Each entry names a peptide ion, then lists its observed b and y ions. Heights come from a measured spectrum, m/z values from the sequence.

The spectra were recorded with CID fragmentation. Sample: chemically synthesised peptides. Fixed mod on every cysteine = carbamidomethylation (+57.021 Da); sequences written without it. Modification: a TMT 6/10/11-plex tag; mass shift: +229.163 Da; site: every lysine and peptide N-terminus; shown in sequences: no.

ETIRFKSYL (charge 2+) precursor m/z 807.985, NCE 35
#1 359.213 | 10 [b1]
#2 460.260 | 5 [b2]
#3 521.816 | 6 [y6++]
#4 573.345 | 9 [b3]
#5 578.358 | 10 [y7++]
#6 617.390 | 22 [b6++]
#7 628.882 | 52 [y8++]
#8 660.906 | 17 [b7++]
#9 729.446 | 53 [b4]
#10 739.455 | 12 [y4]
#11 742.437 | 100 [b8++]
#12 876.514 | 3 [b5]
#13 886.524 | 20 [y5]
#14 1042.625 | 4 [y6]
#15 1155.709 | 5 [y7]
#16 1256.756 | 15 [y8]

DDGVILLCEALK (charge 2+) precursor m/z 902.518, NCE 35
#1 345.197 | 20 [b1]
#2 376.276 | 43 [y1]
#3 460.224 | 89 [b2]
#4 489.360 | 27 [y2]
#5 517.246 | 34 [b3]
#6 560.397 | 44 [y3]
#7 616.314 | 85 [b4]
#8 672.910 | 1 [y10++]
#9 689.440 | 24 [y4]
#10 729.398 | 94 [b5]
#11 730.423 | 21 [y11++]
#12 842.482 | 87 [b6]
#13 849.470 | 77 [y5]
#14 955.566 | 59 [b7]
#15 962.554 | 83 [y6]
#16 1075.638 | 100 [y7]
#17 1115.597 | 16 [b8]
#18 1188.722 | 72 [y8]
#19 1244.639 | 33 [b9]
#20 1287.791 | 9 [y9]
#21 1315.677 | 32 [b10]
#22 1344.812 | 92 [y10]
#23 1428.761 | 26 [b11]
#24 1459.839 | 19 [y11]

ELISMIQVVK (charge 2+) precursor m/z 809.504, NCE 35
#1 359.213 | 44 [b1]
#2 376.276 | 76 [y1]
#3 472.297 | 63 [b2]
#4 473.801 | 29 [y6++]
#5 475.344 | 54 [y2]
#6 517.318 | 3 [y7++]
#7 573.860 | 3 [y8++]
#8 574.413 | 35 [y3]
#9 585.381 | 75 [b3]
#10 630.402 | 2 [y9++]
#11 672.413 | 53 [b4]
#12 702.471 | 61 [y4]
#13 803.453 | 1 [b5]
#14 815.555 | 20 [y5]
#15 916.538 | 56 [b6]
#16 946.596 | 25 [y6]
#17 1033.628 | 100 [y7]
#18 1044.596 | 50 [b7]
#19 1143.665 | 43 [b8]
#20 1146.712 | 37 [y8]
#21 1242.733 | 39 [b9]
#22 1259.796 | 27 [y9]

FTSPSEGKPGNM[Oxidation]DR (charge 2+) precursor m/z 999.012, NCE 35
#1 565.318 | 25 [b3]
#2 705.298 | 50 [y6]
#3 878.446 | 100 [b6]
#4 911.956 | 75 [b13++]
#5 935.467 | 100 [b7]
#6 1119.578 | 75 [y8]
#7 1292.725 | 100 [b8]
#8 1432.705 | 25 [y11]
#9 1822.905 | 75 [b13]

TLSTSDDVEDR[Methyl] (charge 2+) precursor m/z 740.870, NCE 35
#1 304.162 | 28 [y2]
#2 331.218 | 14 [b1]
#3 433.204 | 2 [y3]
#4 444.302 | 15 [b2]
#5 531.334 | 14 [b3]
#6 532.273 | 70 [y4]
#7 632.382 | 11 [b4]
#8 647.299 | 58 [y5]
#9 719.414 | 27 [b5]
#10 762.326 | 5 [y6]
#11 834.441 | 65 [b6]
#12 849.358 | 12 [y7]
#13 949.468 | 100 [b7]
#14 950.406 | 42 [y8]
#15 1037.438 | 29 [y9]
#16 1048.536 | 16 [b8]
#17 1150.522 | 21 [y10]
#18 1177.579 | 41 [b9]
#19 1292.605 | 63 [b10]